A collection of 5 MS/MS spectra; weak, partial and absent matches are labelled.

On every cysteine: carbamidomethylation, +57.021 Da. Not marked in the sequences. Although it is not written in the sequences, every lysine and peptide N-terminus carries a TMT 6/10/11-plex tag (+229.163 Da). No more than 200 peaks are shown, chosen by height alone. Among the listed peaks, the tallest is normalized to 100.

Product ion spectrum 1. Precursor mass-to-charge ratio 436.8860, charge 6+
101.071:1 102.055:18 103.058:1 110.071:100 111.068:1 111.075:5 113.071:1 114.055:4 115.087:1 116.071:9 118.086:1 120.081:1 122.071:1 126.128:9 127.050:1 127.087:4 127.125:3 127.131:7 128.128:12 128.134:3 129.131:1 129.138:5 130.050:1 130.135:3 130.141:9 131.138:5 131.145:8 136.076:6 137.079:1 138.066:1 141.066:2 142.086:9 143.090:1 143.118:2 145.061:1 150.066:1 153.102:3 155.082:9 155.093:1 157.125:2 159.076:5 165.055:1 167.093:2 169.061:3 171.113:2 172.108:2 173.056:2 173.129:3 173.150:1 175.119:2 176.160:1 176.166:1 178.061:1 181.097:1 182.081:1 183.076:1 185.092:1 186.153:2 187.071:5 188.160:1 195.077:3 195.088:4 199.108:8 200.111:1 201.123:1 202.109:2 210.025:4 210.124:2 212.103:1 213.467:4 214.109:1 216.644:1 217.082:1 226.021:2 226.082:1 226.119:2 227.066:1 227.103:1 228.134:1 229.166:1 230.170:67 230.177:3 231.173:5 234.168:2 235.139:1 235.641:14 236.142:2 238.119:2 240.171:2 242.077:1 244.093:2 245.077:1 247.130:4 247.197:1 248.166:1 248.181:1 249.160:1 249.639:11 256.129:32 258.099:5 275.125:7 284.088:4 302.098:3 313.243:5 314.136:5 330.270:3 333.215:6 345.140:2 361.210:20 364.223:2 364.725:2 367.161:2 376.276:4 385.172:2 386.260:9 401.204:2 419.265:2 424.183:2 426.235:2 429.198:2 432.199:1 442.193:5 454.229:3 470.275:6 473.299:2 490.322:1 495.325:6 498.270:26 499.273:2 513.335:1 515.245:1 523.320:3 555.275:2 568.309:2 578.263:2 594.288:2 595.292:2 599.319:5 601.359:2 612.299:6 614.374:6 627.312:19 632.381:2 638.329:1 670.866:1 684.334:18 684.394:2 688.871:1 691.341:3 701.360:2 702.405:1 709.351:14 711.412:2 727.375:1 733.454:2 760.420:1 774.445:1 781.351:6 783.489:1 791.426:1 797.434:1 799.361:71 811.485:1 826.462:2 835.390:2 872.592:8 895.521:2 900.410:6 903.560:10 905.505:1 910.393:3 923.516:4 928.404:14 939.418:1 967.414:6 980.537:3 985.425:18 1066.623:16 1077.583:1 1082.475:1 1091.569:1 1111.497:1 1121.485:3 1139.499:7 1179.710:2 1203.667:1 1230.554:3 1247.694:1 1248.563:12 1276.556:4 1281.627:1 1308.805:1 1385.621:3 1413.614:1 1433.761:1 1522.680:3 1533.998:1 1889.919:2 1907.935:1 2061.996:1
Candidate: unassigned

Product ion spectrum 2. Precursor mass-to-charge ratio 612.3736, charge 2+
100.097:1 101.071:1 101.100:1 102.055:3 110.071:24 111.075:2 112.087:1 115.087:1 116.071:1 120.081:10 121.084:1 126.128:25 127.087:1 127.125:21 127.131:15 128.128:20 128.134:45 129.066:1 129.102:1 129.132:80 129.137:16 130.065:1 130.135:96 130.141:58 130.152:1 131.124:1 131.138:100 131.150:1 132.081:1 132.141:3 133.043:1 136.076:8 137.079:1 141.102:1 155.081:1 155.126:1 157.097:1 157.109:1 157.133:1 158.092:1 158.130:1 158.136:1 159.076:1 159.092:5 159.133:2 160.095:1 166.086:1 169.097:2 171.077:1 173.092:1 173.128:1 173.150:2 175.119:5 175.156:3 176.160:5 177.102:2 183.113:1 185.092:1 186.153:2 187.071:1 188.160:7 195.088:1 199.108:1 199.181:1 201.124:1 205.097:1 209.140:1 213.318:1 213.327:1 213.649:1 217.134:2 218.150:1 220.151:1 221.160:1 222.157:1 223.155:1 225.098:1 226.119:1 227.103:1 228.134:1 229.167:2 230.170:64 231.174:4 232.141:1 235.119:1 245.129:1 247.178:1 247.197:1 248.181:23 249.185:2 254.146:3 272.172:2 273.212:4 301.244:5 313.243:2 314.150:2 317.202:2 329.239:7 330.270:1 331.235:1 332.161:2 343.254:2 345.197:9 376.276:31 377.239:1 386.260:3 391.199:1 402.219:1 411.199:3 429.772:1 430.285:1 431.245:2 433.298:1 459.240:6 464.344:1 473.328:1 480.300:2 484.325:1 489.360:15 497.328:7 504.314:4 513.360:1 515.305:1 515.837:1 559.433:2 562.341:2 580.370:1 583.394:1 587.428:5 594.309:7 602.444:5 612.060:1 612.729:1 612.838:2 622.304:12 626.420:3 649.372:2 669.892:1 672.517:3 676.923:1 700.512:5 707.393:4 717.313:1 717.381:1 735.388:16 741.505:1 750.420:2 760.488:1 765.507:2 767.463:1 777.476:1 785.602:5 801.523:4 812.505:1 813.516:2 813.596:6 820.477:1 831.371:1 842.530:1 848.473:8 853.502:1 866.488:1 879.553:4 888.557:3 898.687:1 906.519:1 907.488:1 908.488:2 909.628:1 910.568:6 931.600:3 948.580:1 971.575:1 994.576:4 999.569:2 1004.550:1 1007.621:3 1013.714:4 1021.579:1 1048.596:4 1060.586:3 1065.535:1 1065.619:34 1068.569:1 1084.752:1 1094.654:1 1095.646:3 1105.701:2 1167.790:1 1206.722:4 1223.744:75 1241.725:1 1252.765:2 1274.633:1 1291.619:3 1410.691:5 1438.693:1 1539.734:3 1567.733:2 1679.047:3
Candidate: not identified

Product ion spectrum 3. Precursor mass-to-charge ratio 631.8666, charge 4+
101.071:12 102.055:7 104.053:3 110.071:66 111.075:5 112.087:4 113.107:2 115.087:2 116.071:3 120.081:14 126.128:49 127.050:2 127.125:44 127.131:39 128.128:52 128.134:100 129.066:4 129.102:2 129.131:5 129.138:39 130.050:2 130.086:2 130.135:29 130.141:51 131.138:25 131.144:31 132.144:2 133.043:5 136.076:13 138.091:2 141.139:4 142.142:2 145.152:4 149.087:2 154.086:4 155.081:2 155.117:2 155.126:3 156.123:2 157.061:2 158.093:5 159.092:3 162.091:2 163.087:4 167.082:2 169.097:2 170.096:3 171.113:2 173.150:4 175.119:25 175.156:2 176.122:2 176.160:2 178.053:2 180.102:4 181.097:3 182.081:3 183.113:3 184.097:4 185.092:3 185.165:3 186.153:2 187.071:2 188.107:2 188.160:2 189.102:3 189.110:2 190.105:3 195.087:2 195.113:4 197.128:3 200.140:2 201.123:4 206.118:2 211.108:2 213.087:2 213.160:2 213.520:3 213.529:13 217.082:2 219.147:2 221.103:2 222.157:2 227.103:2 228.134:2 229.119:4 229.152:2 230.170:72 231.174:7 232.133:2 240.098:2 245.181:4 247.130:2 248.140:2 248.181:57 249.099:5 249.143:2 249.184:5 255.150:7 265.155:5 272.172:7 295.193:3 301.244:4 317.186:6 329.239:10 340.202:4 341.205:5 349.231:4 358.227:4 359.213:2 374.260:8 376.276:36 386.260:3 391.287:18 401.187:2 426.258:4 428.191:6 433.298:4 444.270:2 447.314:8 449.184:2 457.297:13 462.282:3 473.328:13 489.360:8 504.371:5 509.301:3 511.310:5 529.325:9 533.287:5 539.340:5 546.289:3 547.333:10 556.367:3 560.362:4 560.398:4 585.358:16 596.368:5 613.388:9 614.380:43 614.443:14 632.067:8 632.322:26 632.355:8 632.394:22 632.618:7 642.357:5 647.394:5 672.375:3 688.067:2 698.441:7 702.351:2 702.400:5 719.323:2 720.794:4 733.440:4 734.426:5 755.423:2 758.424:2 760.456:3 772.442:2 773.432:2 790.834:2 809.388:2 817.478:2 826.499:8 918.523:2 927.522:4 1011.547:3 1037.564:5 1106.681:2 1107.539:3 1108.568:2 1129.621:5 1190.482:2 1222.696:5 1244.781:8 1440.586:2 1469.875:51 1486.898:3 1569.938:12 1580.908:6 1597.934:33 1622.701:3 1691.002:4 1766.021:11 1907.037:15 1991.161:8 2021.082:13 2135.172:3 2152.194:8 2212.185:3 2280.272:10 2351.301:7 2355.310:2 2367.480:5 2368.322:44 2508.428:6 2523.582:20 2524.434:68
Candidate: none found

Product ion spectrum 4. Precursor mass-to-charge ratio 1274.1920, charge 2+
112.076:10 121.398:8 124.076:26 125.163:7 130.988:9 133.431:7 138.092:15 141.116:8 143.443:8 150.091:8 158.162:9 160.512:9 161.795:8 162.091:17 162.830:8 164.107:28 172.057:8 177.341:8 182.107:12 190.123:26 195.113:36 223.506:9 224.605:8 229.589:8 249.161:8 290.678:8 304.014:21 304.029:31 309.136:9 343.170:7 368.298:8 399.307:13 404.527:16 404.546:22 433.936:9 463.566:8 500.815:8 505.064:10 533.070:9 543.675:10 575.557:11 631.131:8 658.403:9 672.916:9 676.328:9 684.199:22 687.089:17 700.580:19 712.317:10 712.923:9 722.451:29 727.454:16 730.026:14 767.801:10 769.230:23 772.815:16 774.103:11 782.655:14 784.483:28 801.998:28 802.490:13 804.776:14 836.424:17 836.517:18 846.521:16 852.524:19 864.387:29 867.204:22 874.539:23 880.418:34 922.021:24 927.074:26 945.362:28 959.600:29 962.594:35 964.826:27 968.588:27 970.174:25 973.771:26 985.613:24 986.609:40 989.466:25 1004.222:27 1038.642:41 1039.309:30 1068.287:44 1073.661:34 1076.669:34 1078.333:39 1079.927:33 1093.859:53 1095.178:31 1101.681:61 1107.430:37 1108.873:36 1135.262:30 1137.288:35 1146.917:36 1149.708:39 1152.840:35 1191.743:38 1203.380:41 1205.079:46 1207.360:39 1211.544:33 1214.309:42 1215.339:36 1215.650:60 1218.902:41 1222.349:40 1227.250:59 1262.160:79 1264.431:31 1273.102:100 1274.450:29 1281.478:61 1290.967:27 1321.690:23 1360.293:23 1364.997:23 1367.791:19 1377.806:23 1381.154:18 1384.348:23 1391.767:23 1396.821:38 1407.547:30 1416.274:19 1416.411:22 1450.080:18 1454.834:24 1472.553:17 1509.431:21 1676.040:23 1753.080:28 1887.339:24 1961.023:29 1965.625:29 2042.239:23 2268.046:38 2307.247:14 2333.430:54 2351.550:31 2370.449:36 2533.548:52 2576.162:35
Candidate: none found

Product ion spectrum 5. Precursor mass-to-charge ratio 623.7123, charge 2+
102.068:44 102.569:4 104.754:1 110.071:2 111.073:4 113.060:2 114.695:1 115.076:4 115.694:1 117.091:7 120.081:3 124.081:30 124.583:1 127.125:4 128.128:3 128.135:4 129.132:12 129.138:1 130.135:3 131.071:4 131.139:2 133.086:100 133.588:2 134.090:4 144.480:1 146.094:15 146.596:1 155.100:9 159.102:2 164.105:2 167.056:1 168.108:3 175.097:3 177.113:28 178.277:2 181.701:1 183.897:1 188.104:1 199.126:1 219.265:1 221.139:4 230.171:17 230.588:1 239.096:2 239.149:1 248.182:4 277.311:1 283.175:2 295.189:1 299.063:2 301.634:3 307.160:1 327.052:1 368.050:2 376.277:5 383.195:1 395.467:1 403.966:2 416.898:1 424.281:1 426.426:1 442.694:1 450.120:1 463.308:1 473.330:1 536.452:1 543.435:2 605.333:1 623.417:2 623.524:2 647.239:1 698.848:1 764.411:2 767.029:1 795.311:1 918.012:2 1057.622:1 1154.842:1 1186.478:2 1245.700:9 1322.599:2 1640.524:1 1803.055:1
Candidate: no peptide assigned

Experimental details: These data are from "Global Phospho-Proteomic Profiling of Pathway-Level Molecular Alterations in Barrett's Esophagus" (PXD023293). The specimen is from Homo sapiens. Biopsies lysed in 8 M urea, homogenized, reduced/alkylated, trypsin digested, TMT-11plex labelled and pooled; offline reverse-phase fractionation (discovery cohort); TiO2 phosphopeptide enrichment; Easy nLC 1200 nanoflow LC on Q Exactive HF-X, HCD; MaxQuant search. enzyme=trypsin. Recorded on Q Exactive HF-X. Fragments with a clear isotope pattern were recalculated as singly charged ions.